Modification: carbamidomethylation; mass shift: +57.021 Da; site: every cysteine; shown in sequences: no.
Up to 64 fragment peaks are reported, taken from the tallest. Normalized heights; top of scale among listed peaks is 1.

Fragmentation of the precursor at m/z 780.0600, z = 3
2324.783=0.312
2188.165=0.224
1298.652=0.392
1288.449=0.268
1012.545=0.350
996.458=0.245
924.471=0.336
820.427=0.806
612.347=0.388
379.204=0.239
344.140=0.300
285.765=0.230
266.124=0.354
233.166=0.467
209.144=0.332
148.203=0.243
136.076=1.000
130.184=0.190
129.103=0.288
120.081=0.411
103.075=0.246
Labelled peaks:
612.347 y5
1012.545 y9
266.124 b2
379.204 b3
820.427 b7
996.458 b17²⁺
129.103 y1-H2O
924.471 y8-NH3
136.076 imm Y
Peptide: HQILEQAVEDYAETVHQLSK
P(correct): 90%
Calculated monoisotopic mass: 2337.1601 Da
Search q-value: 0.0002
Measured neutral mass: 2337.158 Da

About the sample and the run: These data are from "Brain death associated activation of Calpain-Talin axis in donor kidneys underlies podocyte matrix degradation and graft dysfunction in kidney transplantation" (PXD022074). The sample is from Homo sapiens. The digesting enzyme was trypsin. Note that the instrument was Q Exactive HF.